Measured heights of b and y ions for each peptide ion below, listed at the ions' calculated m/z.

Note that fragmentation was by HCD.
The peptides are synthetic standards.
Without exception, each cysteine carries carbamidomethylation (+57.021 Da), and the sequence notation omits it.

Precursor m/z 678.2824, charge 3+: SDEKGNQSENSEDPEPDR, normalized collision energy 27
[175.119,70] <y1>
[194.103,7] <y3^2>
[203.066,73] <b2>
[307.151,260] <y5^2>
[332.109,67] <b3>
[364.664,87] <y6^2>
[380.167,46] <b7^2>
[387.199,292] <y3>
[423.683,35] <b8^2>
[460.204,13] <b4>
[472.701,12] <y8^2>
[488.204,32] <b9^2>
[516.241,35] <y4>
[517.225,14] <b5>
[545.226,61] <b10^2>
[588.742,127] <b11^2>
[613.294,999] <y5>
[631.268,57] <b6>
[653.263,23] <b12^2>
[710.777,51] <b13^2>
[728.321,360] <y6>
[759.327,115] <b7>
[823.824,13] <b15^2>
[846.359,71] <b8>
[851.369,22] <y15^2>
[857.364,181] <y7>
[915.890,18] <y16^2>
[944.396,145] <y8>
[975.401,135] <b9>
[1058.438,143] <y9>
[1089.444,69] <b10>
[1176.476,15] <b11>
[1187.481,37] <y10>
[1274.513,12] <y11>
[1305.519,29] <b12>
[1420.546,78] <b13>

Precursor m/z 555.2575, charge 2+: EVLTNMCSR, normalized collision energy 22
[175.119,259] <y1>
[229.118,623] <b2>
[262.151,97] <y2>
[334.136,41] <y5^2>
[342.202,157] <b3>
[384.660,241] <y6^2>
[422.182,334] <y3>
[441.202,665] <y7^2>
[443.250,117] <b4>
[490.736,47] <y8^2>
[553.222,426] <y4>
[667.265,763] <y5>
[768.313,999] <y6>
[881.397,966] <y7>

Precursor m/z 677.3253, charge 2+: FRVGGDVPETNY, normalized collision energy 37
[182.081,47] <y1>
[296.124,35] <y2>
[304.177,28] <b2>
[316.661,4] <b6^2>
[366.195,5] <b7^2>
[397.172,18] <y3>
[403.245,6] <b3>
[414.722,6] <b8^2>
[460.267,4] <b4>
[517.288,10] <b5>
[526.214,1] <y4>
[623.267,18] <y5>
[632.315,999] <b6>
[731.383,221] <b7>
[828.436,6] <b8>
[957.479,81] <b9>
[1058.526,13] <b10>
[1172.569,10] <b11>

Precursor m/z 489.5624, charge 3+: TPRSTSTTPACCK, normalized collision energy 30
[147.113,23] <y1>
[307.143,47] <y2>
[318.136,577] <y5^2>
[368.659,29] <y6^2>
[467.174,175] <y3>
[538.211,232] <y4>
[543.289,39] <b5>
[630.321,145] <b6>
[635.264,999] <y5>
[731.368,167] <b7>
[736.312,40] <y6>
[832.416,108] <b8>

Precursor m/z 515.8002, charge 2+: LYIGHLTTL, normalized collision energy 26
[132.102,225] <y1>
[233.150,268] <y2>
[277.155,556] <b2>
[334.197,10] <y3>
[377.727,37] <y7^2>
[390.239,28] <b3>
[399.729,10] <b7^2>
[447.281,17] <y4>
[450.253,35] <b8^2>
[459.258,52] <y8^2>
[584.319,112] <b5>
[641.362,278] <y6>
[697.403,92] <b6>
[754.446,999] <y7>
[798.451,193] <b7>
[899.499,180] <b8>
[917.509,333] <y8>

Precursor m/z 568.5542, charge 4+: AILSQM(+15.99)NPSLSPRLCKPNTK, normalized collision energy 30
[147.113,137] <y1>
[185.128,349] <b2>
[298.213,49] <b3>
[459.256,65] <y4>
[499.945,262] <y13^3>
[557.313,104] <y9^2>
[586.971,43] <y15^3>
[600.830,239] <y10^2>
[629.657,108] <y16^3>
[637.338,60] <b17^3>
[657.372,316] <y11^2>
[658.668,184] <y17^3>
[660.339,45] <b6>
[675.352,58] <b18^3>
[696.363,206] <y18^3>
[700.888,258] <y12^2>
[749.414,999] <y13^2>
[806.435,298] <y14^2>
[871.434,44] <b8>
[879.953,253] <y15^2>
[943.982,39] <y16^2>
[987.498,48] <y17^2>
[1113.620,26] <y9>

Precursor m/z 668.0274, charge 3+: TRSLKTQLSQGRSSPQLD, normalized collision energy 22
[134.045,127] <y1>
[247.129,402] <y2>
[408.240,61] <b7^2>
[458.272,39] <b4>
[464.782,136] <b8^2>
[472.240,151] <y4>
[508.298,113] <b9^2>
[572.328,91] <b10^2>
[646.304,132] <y6>
[658.334,122] <y12^2>
[678.889,65] <b12^2>
[765.921,342] <b14^2>
[859.427,132] <y8>
[878.477,999] <b16^2>
[987.485,101] <y9>
[1074.517,135] <y10>
[1315.660,44] <y12>

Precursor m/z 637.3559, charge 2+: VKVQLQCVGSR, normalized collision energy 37
[175.119,306] <y1>
[228.171,323] <b2>
[262.151,41] <y2>
[319.172,123] <y3>
[327.239,222] <b3>
[418.241,93] <y4>
[578.271,203] <y5>
[587.822,147] <y10^2>
[706.330,394] <y6>
[819.414,651] <y7>
[947.473,794] <y8>
[1046.541,999] <y9>

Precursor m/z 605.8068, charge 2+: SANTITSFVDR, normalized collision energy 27
[159.076,119] <b2>
[175.119,77] <y1>
[273.119,72] <b3>
[290.146,36] <y2>
[374.167,200] <b4>
[389.214,49] <y3>
[487.251,61] <b5>
[526.772,26] <y9^2>
[536.283,85] <y4>
[588.299,69] <b6>
[623.315,220] <y5>
[724.362,999] <y6>
[837.446,309] <y7>
[938.494,150] <y8>
[1052.537,86] <y9>

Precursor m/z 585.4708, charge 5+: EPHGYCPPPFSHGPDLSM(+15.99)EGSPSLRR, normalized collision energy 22
[175.119,15] <y1>
[227.103,14] <b2>
[350.178,15] <y9^3>
[372.642,113] <b6^2>
[379.189,13] <y10^3>
[386.725,24] <y7^2>
[421.169,218] <b7^2>
[451.246,52] <y8^2>
[469.695,70] <b8^2>
[487.577,14] <y13^3>
[506.584,24] <y14^3>
[524.764,37] <y9^2>
[552.270,22] <y15^3>
[568.280,72] <y10^2>
[584.246,35] <b5>
[624.822,27] <y11^2>
[630.304,75] <y17^3>
[635.271,34] <b11^2>
[662.655,999] <y18^3>
[695.006,614] <y19^3>
[727.357,423] <y20^3>
[744.277,115] <b6>
[759.372,45] <y14^2>

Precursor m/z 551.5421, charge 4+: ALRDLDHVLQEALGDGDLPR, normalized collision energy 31
[136.589,4] <y2^2>
[175.119,42] <y1>
[185.128,10] <b2>
[193.132,10] <y3^2>
[250.645,3] <y4^2>
[272.172,215] <y2>
[279.156,15] <y5^2>
[336.669,23] <y6^2>
[341.230,8] <b3>
[365.180,11] <y7^2>
[385.256,269] <y3>
[387.884,35] <b10^3>
[411.217,119] <b7^2>
[421.722,40] <y8^2>
[430.898,34] <b11^3>
[454.577,7] <b12^3>
[456.257,8] <b4>
[460.751,167] <b8^2>
[500.283,103] <y4>
[517.293,190] <b9^2>
[557.304,390] <y5>
[581.322,440] <b10^2>
[645.844,999] <b11^2>
[672.331,224] <y6>
[681.362,877] <b12^2>
[684.367,38] <b6>
[729.353,584] <y7>
[737.904,37] <b13^2>
[766.415,23] <b14^2>
[821.426,45] <b7>
[823.928,13] <b15^2>
[842.437,92] <y8>
[909.953,18] <b17^2>
[913.474,7] <y9>
[920.495,58] <b8>
[1033.579,57] <b9>

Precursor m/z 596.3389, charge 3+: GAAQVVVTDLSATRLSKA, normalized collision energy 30
[129.066,277] <b2>
[200.103,999] <b3>
[218.150,100] <y2>
[305.182,70] <y3>
[328.162,305] <b4>
[373.730,18] <y7^2>
[417.246,28] <y8^2>
[418.266,34] <y4>
[427.230,220] <b5>
[473.788,118] <y9^2>
[526.298,61] <b6>
[531.301,117] <y10^2>
[574.367,40] <y5>
[581.825,565] <y11^2>
[625.367,23] <b7>
[631.359,674] <y12^2>
[675.415,92] <y6>
[680.893,970] <y13^2>
[726.414,9] <b8>
[730.428,683] <y14^2>
[746.452,138] <y7>
[794.457,119] <y15^2>
[829.975,103] <y16^2>
[833.484,277] <y8>
[946.568,108] <y9>
[1061.595,110] <y10>
[1162.643,213] <y11>
[1261.711,78] <y12>
[1360.779,24] <y13>
[1459.848,5] <y14>

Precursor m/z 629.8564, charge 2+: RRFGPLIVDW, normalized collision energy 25
[205.097,33] <y1>
[313.210,7] <b2>
[320.124,23] <y2>
[364.222,5] <b6^2>
[419.193,6] <y3>
[420.764,18] <b7^2>
[470.298,48] <b8^2>
[527.811,999] <b9^2>
[840.520,3] <b7>
[946.503,4] <y8>

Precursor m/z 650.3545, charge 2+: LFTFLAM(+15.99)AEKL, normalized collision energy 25
[132.102,35] <y1>
[260.197,294] <y2>
[261.160,790] <b2>
[362.207,353] <b3>
[389.239,60] <y3>
[396.220,9] <y7^2>
[460.277,111] <y4>
[469.754,35] <y8^2>
[509.276,97] <b4>
[520.278,173] <y9^2>
[584.807,211] <b10^2>
[593.812,66] <y10^2>
[607.312,164] <y5>
[622.360,83] <b5>
[678.349,538] <y6>
[693.397,53] <b6>
[791.433,420] <y7>
[840.432,34] <b7>
[911.470,33] <b8>
[938.502,380] <y8>
[1039.549,999] <y9>
[1168.607,30] <b10>
[1186.618,103] <y10>